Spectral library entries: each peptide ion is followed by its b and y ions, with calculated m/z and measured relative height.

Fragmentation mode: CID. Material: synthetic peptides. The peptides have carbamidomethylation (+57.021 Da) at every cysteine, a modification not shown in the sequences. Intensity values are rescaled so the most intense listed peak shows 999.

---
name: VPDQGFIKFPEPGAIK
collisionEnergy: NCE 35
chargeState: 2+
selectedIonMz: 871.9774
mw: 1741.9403
ions:
  260.20: 30  # y2
  312.16: 30  # b3
  331.23: 20  # y3
  388.26: 50  # y4
  429.74: 50  # y8^2
  440.21: 70  # b4
  443.25: 20  # b8^2
  485.31: 999  # y5
  493.79: 20  # y9^2
  497.24: 40  # b5
  516.78: 20  # b9^2
  550.33: 40  # y10^2
  565.31: 70  # b10^2
  614.35: 60  # y6
  623.86: 290  # y11^2
  629.83: 30  # b11^2
  644.30: 300  # b6
  652.37: 100  # y12^2
  678.35: 30  # b12^2
  706.86: 80  # b13^2
  711.40: 709  # y7
  716.40: 969  # y13^2
  742.38: 200  # b14^2
  757.39: 320  # b7
  773.92: 719  # y14^2
  798.92: 310  # b15^2
  822.44: 879  # y15^2
  858.47: 839  # y8
  885.48: 150  # b8
  986.57: 709  # y9
  1032.55: 380  # b9
  1099.65: 430  # y10
  1129.60: 40  # b10
  1246.72: 90  # y11
  1258.65: 859  # b11
  1303.74: 210  # y12
  1355.70: 40  # b12
  1412.72: 40  # b13
  1431.80: 40  # y13
  1483.76: 110  # b14
  1546.83: 80  # y14
  1596.84: 100  # b15

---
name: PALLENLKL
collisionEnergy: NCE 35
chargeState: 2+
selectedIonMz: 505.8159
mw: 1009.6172
ions:
  169.10: 270  # b2
  244.17: 40  # y4^2
  260.20: 130  # y2
  282.18: 360  # b3
  365.23: 20  # y6^2
  373.28: 50  # y3
  395.27: 190  # b4
  421.77: 30  # y7^2
  440.27: 110  # b8^2
  457.29: 10  # y8^2
  487.32: 320  # y4
  524.31: 150  # b5
  616.37: 460  # y5
  638.35: 150  # b6
  729.45: 649  # y6
  751.43: 679  # b7
  842.53: 999  # y7
  879.53: 160  # b8
  913.57: 270  # y8

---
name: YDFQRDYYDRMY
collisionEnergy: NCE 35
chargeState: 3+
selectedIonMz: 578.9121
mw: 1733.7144
ions:
  182.08: 10  # y1
  279.10: 110  # b2
  374.16: 30  # y5^2
  413.18: 30  # b6^2
  426.17: 10  # b3
  455.69: 10  # y6^2
  469.22: 50  # y3
  494.71: 60  # b7^2
  554.22: 20  # b4
  584.25: 70  # y4
  591.26: 90  # y8^2
  633.76: 10  # b9^2
  655.29: 140  # y9^2
  710.33: 10  # b5
  711.81: 30  # b10^2
  728.82: 999  # y10^2
  747.31: 160  # y5
  777.33: 70  # b11^2
  786.33: 170  # y11^2
  825.35: 30  # b6
  910.38: 20  # y6
  988.42: 30  # b7

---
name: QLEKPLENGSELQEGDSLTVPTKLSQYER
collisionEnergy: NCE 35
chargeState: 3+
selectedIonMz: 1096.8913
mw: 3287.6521
ions:
  371.19: 30  # b3
  467.22: 20  # y3
  499.29: 10  # b4
  561.30: 130  # y9^2
  595.28: 20  # y4
  610.84: 40  # y10^2
  661.36: 40  # y11^2
  682.32: 100  # y5
  709.42: 20  # b6
  717.90: 20  # y12^2
  733.88: 20  # b13^2
  761.42: 340  # y13^2
  795.40: 100  # y6
  818.93: 20  # y14^2
  826.91: 10  # b15^2
  838.47: 20  # b7
  847.44: 100  # y15^2
  911.96: 40  # y16^2
  923.49: 40  # y7
  952.51: 20  # b8
  975.99: 50  # y17^2
  984.48: 30  # b18^2
  1009.53: 10  # b9
  1024.54: 40  # y8
  1032.53: 90  # y18^2
  1035.01: 30  # b19^2
  1121.59: 819  # y9
  1140.57: 30  # y20^2
  1169.08: 90  # y21^2
  1220.66: 100  # y10
  1225.61: 90  # b11
  1290.62: 100  # y23^2
  1304.18: 40  # b24^2
  1321.71: 160  # y11
  1338.69: 20  # b12
  1347.17: 20  # y24^2
  1347.70: 50  # b25^2
  1395.69: 999  # y25^2
  1434.80: 40  # y12
  1459.74: 100  # y26^2
  1466.75: 10  # b13
  1521.83: 50  # y13
  1524.26: 60  # y27^2
  1557.78: 30  # b28^2
  1580.80: 10  # y28^2
  1636.85: 20  # y14
  1652.81: 10  # b15
  1693.88: 30  # y15
  1767.84: 20  # b16
  1822.92: 10  # y16

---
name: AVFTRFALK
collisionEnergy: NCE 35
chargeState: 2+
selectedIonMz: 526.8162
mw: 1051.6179
ions:
  171.11: 80  # b2
  260.20: 130  # y2
  318.18: 20  # b3
  331.23: 40  # y3
  361.70: 10  # b6^2
  368.23: 40  # y6^2
  397.22: 50  # b7^2
  419.23: 20  # b4
  441.76: 999  # y7^2
  453.76: 20  # b8^2
  478.30: 100  # y4
  491.30: 230  # y8^2
  575.33: 100  # b5
  634.40: 90  # y5
  722.40: 60  # b6
  735.45: 210  # y6
  793.44: 460  # b7
  882.52: 559  # y7
  906.52: 799  # b8

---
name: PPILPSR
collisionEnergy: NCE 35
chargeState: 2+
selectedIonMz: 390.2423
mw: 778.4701
ions:
  175.12: 20  # y1
  195.11: 20  # b2
  308.20: 40  # b3
  341.72: 999  # y6^2
  359.20: 150  # y3
  421.28: 50  # b4
  472.29: 220  # y4
  585.37: 160  # y5
  605.37: 10  # b6
  682.42: 270  # y6

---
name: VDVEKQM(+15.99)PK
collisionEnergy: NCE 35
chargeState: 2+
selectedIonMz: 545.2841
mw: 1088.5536
ions:
  215.10: 70  # b2
  244.17: 10  # y2
  286.16: 20  # b5^2
  314.17: 40  # b3
  388.70: 20  # y6^2
  438.24: 999  # y7^2
  443.21: 40  # b4
  472.23: 30  # b8^2
  495.75: 280  # y8^2
  519.26: 110  # y4
  571.31: 20  # b5
  647.35: 180  # y5
  776.40: 230  # y6
  875.47: 150  # y7
  943.46: 50  # b8
  990.49: 50  # y8